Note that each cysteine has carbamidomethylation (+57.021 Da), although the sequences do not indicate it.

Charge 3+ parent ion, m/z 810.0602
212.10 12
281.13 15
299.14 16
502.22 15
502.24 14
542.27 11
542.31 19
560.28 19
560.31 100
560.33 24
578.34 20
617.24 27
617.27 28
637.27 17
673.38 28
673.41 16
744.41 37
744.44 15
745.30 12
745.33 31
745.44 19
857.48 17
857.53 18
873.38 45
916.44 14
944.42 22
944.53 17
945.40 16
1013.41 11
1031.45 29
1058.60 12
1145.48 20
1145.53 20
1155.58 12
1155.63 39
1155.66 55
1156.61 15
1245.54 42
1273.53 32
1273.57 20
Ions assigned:
560.31 y_6
673.38 y_7 +L
744.41 y_8 +A
944.53 y_10 +SI
1058.60 y_11 +N
1155.63 y_12 +P
502.22 b_4
617.24 b_5 +D
745.30 b_6 +Q
873.38 b_7 +Q
944.42 b_8 +A
1031.45 b_9 +S
1145.48 b_10 +N
1273.53 b_11 +Q
637.27 b_11++
1013.41 b_9-H2O
1245.54 a_11
212.10 int PN
Peptide: SREEDQQASNQPNSIALPGTSAK
Confidence in the match: very strong
Backbone bonds with an ion: 13 of 22 | Protein's organism: Homo sapiens | Precursor neutral mass: 2427.159 Da

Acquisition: The sample is from Homo sapiens. One-shot shotgun proteome profiling of a human induced pluripotent stem cell line without prefractionation, using a long monolithic silica C18 capillary column and a long gradient. Measurements were made in triplicate to build a customised protein database. Protease for the digest: trypsin. Instrument used: TripleTOF 5600.